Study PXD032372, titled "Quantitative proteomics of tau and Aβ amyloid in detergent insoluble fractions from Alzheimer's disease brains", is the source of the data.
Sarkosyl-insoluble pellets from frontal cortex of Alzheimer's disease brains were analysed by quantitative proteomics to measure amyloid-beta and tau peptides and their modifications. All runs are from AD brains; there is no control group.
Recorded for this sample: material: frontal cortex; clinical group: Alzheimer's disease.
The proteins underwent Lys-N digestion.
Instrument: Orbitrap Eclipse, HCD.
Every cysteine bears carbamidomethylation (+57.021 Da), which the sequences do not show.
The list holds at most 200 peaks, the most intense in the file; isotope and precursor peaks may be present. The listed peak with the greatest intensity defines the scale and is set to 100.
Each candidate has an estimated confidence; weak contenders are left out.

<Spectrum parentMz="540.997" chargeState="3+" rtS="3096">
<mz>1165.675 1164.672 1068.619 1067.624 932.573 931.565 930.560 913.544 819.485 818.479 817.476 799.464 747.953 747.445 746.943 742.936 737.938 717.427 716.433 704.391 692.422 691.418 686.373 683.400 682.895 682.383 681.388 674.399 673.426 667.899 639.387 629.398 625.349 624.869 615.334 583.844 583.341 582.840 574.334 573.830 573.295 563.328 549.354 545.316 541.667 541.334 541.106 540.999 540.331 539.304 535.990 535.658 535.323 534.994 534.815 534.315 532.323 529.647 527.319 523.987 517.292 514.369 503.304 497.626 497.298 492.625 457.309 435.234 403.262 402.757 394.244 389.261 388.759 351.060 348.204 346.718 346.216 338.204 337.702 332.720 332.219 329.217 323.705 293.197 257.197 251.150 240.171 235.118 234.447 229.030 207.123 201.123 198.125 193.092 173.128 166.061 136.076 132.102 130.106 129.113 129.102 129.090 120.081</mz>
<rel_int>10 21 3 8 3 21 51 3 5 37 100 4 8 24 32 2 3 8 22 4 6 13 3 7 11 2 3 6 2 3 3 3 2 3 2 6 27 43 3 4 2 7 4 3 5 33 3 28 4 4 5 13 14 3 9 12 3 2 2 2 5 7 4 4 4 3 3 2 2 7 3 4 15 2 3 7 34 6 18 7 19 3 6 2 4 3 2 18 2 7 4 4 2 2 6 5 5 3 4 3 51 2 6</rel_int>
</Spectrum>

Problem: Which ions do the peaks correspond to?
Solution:
129.10: b2++
129.11: imm R
132.10: y1
173.13: internal SI-CO
201.12: internal SI
207.12: internal PH-CO
235.12: internal PH
240.17: b2-NH3
251.15: internal HI
257.20: b2
329.22: internal KSI
337.70: b6-NH3++
338.20: b6-NH3++ isotope
346.22: b6++
346.72: b6++ isotope
348.20: internal IPH
394.24: b7-NH3++
402.76: b7++
403.26: b7++ isotope
435.23: internal SIPH
457.31: b4
514.37: y4
534.32: y9++
534.82: y9++ isotope
534.99: prec-H2O+++
535.32: prec-NH3+++
535.66: prec-NH3+++ isotope
535.99: prec-NH3+++ 2nd isotope
541.00: prec+++
541.33: prec+++ isotope
541.67: prec+++ 2nd isotope
573.83: y10-H2O++
574.33: y10-H2O++ isotope
582.84: y10++
583.34: y10++ isotope
583.84: y10++ 2nd isotope
629.40: y5
639.39: y11++
674.40: b6-NH3
682.90: y12++
683.40: y12++ isotope
691.42: b6
692.42: b6 isotope
716.43: y6
737.94: y13-H2O++
746.94: y13++
747.45: y13++ isotope
747.95: y13++ 2nd isotope
799.46: y7-H2O
817.48: y7
818.48: y7 isotope
819.49: y7 2nd isotope
913.54: y8-NH3
930.56: y8
931.57: y8 isotope
932.57: y8 2nd isotope
1067.62: y9
1068.62: y9 isotope
1164.67: y10
1165.68: y10 isotope

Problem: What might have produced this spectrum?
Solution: KKSIPHITSDRLLI, 99%